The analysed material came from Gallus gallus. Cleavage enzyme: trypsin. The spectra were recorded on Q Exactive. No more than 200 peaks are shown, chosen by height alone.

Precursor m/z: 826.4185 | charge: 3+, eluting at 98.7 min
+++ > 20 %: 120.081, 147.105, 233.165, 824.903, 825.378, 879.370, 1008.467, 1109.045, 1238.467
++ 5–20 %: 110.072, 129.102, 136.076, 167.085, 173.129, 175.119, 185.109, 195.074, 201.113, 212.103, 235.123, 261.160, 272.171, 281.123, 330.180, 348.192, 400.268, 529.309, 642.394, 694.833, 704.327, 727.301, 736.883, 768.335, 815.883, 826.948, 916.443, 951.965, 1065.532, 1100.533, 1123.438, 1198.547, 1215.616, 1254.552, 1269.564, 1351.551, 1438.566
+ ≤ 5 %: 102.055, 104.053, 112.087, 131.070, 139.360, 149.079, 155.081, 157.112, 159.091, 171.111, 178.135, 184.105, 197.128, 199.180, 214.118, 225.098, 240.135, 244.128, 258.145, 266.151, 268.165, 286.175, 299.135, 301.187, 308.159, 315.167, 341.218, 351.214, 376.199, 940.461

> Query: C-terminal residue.
R (arginine).

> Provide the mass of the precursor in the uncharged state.
That works out to 2476.234 Da: (m/z − 1.00728) × 3.

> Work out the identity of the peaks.
175.119,y1
272.171,y2
400.268,y3
529.309,y4
642.394,y5
1215.616,y10
736.883,y12 2+
916.443,y15 2+
951.965,y16 2+
1065.532,y18 2+
1109.045,y19 2+
261.160,b2
348.192,b3
1100.533,y19-NH3 2+
330.180,b3-H2O
233.165,a2
315.167,internal-SLN
102.055,immonium E
112.087,immonium R-NH3
120.081,immonium F

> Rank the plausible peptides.
LFSLNAETEKETEDEVLEKPR
Conf.: confident
Competing matches: none in contention

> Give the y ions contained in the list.
y1, y2, y3, y4, y5, y10, y12, y15, y16, y18 and y19.

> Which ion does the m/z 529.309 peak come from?
m/z: 529.309 | Ion: y4 | Description: the last 4 residues (EKPR), charge 1+